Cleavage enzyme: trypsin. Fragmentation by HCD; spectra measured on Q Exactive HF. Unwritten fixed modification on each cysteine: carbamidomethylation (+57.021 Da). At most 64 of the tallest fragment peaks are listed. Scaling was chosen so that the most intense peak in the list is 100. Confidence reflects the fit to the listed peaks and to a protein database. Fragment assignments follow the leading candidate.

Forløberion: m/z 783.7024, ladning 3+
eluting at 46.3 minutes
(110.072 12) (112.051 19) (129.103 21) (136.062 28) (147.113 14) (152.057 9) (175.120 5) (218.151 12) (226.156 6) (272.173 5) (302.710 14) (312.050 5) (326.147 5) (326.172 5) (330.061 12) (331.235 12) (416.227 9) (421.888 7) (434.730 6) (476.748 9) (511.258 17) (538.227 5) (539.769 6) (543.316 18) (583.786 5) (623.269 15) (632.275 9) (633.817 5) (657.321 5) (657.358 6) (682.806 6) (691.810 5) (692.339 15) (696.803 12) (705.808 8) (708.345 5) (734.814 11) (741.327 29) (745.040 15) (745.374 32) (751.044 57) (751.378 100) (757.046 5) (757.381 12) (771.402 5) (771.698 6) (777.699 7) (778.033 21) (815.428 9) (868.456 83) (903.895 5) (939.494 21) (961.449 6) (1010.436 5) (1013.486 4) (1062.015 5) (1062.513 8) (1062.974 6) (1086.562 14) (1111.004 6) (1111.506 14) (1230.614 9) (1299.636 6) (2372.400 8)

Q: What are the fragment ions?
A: y1 +K (147.113), y2 +A (218.151), y3 +L (331.235), y5 +PD (543.316), y6 +N (657.358), y7 +N (771.402), y8 +P (868.456), y8 2+ (434.730), y9 +A (939.494), y10 +F (1086.562), y12 +GS (1230.614), y21 2+ (1111.004), b2 +KP (226.156), b8 (815.428), b9 2+ +H (476.748), b12 2+ +S(ph)GS (632.275), b13 2+ +F (705.808), b14 2+ +A (741.327), b17 2+ +PNN (903.895), y1-H2O (129.103), y13-H3PO4 (1299.636), y20-H3PO4 2+ (1013.486), y21-H3PO4 2+ (1062.015), b10-H3PO4 2+ (511.258), b11-H3PO4 2+ (539.769), b12-H2O 2+ (623.269), b13-H2O 2+ (696.803), b14-H3PO4 2+ (692.339), p-H3PO4 3+ (751.044), p-H2O 3+ (777.699), p-NH3 3+ (778.033), internal TSH (326.147), internal PDL (326.172), internal PNNPD (538.227), imm(H) (110.072), p-H3PO4 3+ M+1 (751.378), y21-H3PO4 2+ M+1 (1062.513), y21 2+ M+1 (1111.506)

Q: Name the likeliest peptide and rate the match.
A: KPNTVSTSHS(ph)GSFAPNNPDLAK
Est. probability: 0.98

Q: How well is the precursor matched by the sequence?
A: The mass error is +2.4 ppm, as the calculated m/z is 783.7005.

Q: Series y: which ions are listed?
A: y1, y2, y3, y5, y6, y7, y8, y9, y10, y12 and y21.